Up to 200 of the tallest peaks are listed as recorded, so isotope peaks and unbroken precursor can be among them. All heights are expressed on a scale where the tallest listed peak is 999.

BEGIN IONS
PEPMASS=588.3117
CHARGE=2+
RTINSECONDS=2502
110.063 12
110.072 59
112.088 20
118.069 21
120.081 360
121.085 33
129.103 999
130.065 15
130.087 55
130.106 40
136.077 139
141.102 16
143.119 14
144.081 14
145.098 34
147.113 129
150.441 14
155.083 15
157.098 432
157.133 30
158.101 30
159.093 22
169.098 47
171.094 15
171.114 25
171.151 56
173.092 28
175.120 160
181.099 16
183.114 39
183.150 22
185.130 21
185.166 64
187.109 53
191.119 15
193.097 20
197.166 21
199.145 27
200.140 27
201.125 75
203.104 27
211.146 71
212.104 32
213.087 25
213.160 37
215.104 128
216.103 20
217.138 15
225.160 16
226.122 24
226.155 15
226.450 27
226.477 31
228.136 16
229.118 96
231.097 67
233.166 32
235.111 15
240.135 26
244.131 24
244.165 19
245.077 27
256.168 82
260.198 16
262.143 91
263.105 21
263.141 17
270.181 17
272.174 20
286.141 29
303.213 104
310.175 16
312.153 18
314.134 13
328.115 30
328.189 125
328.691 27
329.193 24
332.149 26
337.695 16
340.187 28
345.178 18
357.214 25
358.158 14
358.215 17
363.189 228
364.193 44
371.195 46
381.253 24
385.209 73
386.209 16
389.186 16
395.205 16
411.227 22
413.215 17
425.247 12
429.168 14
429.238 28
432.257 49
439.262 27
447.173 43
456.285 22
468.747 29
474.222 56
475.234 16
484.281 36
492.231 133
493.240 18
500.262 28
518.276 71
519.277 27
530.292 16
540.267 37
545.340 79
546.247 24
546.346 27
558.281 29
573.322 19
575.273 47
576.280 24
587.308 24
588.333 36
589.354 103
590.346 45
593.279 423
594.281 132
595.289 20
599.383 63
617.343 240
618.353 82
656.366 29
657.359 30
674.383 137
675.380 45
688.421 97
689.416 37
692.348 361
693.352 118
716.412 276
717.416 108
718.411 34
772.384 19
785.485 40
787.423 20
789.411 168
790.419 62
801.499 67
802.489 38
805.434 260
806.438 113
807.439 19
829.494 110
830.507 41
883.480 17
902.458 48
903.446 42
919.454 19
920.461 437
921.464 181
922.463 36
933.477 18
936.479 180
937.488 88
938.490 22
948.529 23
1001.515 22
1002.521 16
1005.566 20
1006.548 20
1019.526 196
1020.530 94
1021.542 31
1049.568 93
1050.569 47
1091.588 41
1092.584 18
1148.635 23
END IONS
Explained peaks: 147.113 y1 +K, 262.143 y2 +D, 363.189 y3 +T, 492.231 y4 +E, 593.279 y5 +T, 692.348 y6 +V, 805.434 y7 +L, 920.461 y8 +D, 1019.526 y9 +V, 157.098 b2 +GV, 256.168 b3 +V, 371.195 b4 +D, 484.281 b5 +L, 130.087 y1-NH3, 244.131 y2-H2O, 345.178 y3-H2O, 474.222 y4-H2O, 575.273 y5-H2O, 787.423 y7-H2O, 902.458 y8-H2O, 1001.515 y9-H2O, 129.103 a2, 456.285 a5, 171.151 internal VV-CO, 183.114 internal VT-H2O, 185.166 internal LV-CO, 187.109 internal VD-CO, 199.145 internal VV, 201.125 internal VT, 203.104 internal TE-CO, 213.087 internal TE-H2O, 213.160 internal LV, 215.104 internal VD, 229.118 internal DL, 231.097 internal TE, 314.134 internal TET-H2O, 328.189 internal VDL, 332.149 internal TET, 429.238 internal DLVT, 447.173 internal TETD, 130.106 a2 isotope, 158.101 b2 isotope, 329.193 internal VDL isotope, 364.193 y3 isotope, 576.280 y5-H2O isotope, 594.281 y5 isotope, 595.289 y5 2nd isotope, 693.352 y6 isotope, 806.438 y7 isotope, 807.439 y7 2nd isotope, 921.464 y8 isotope, 922.463 y8 2nd isotope, 1002.521 y9-H2O isotope, 1020.530 y9 isotope, 1021.542 y9 2nd isotope
First choice: GVVDLVTETDK
Posterior probability: 99%
Calculated mass: 1174.6081 Da
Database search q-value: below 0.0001
Observed mass: 1174.609 Da
Residues the ladder does not order: G1-V2

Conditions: The protein sample was treated with trypsin for digestion. Ions fragmented via HCD.